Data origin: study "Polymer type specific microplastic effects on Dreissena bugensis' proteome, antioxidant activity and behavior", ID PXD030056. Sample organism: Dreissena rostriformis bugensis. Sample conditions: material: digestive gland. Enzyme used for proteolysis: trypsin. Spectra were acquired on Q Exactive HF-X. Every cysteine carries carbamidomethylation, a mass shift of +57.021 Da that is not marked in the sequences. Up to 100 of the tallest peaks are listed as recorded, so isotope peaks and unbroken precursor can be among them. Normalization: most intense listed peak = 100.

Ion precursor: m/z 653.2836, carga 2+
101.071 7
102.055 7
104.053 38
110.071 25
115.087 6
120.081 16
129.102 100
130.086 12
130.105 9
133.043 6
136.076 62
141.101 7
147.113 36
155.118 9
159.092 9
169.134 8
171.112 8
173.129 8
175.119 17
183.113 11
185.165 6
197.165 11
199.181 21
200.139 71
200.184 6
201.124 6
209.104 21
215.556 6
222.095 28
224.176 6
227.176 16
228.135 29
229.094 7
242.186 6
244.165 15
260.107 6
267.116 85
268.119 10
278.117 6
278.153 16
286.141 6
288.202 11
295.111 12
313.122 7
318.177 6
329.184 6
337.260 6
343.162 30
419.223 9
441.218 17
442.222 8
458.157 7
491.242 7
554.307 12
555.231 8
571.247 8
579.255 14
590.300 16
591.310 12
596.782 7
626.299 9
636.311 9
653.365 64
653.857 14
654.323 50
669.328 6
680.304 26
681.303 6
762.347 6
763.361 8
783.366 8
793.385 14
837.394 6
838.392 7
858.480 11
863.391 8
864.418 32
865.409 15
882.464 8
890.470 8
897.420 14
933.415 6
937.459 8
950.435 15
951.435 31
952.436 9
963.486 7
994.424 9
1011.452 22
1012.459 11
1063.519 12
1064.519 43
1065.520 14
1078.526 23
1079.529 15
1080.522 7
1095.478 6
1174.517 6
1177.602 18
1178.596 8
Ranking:
* MYNNNDLYMK (prob. 99%)
Monoisotopic mass: 1304.5529 Da; Precursor mass error: -0.2 ppm; Explained intensity: 34%; Protein: VWFD domain-containing protein (DPMN_105036, A0A9D4H8U5); Order not shown by the fragments: none
Peak labels: y1 147.113, y2 278.153, y3 441.218, y4 554.307, y5 669.328, y6 783.366, y7 897.420, y8 1011.452, y9 1174.517, b2 295.111, y1-H2O 129.102, y1-NH3 130.086, y8-NH3 994.424, y9-NH3++ 579.255, a2 267.116, NDL internal 343.162, imm(M) 104.053, imm(Y) 136.076, y1-H2O M+1 130.105, a2 M+1 268.119, y3 M+1 442.222, y8 M+1 1012.459